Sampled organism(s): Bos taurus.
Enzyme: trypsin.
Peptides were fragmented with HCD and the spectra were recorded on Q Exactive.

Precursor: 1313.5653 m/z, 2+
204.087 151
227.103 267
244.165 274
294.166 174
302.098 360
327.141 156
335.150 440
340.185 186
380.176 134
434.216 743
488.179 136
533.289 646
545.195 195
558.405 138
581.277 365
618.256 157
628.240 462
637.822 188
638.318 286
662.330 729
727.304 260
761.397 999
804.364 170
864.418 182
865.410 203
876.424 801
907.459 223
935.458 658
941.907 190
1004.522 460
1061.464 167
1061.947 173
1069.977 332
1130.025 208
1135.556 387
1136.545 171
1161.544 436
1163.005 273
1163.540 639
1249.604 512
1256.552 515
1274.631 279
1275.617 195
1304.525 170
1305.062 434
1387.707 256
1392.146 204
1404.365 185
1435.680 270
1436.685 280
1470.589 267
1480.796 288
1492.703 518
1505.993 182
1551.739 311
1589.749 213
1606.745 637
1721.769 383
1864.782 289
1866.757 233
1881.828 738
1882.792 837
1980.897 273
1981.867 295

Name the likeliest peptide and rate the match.
N[Deamidated]GEWGTVC[Carbamidomethyl]DNGWNMKDVEVVC[Carbamidomethyl]R
Posterior probability: 0.95

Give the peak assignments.
mz,ion
302.098,b3
335.150,y2
434.216,y3
488.179,b4
533.289,y4
545.195,b5
628.240,b6-H2O
662.330,y5
727.304,b7-H2O
761.397,y6
876.424,y7
1004.522,y8
1061.464,y18-NH3²⁺
1069.977,y18²⁺
1135.556,y9
1163.005,y19²⁺
1249.604,y10
1305.062,precursor-NH3²⁺
1435.680,y11
1436.685,y11 13C
1492.703,y12
1606.745,y13
1721.769,y14
1864.782,y15-NH3
1881.828,y15
1980.897,y16

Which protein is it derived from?
CD5 molecule like (CD5L, A6QNW7), residues 150 to 171.

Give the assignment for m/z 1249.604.
m/z 1249.604: y10, the last 10 residues (NMKDVEVVCR), charge 1+.

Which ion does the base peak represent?
m/z 761.397, ion y6, the last 6 residues (VEVVCR), charge 1+.

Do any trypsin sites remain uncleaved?
The peptide has 1, after K15.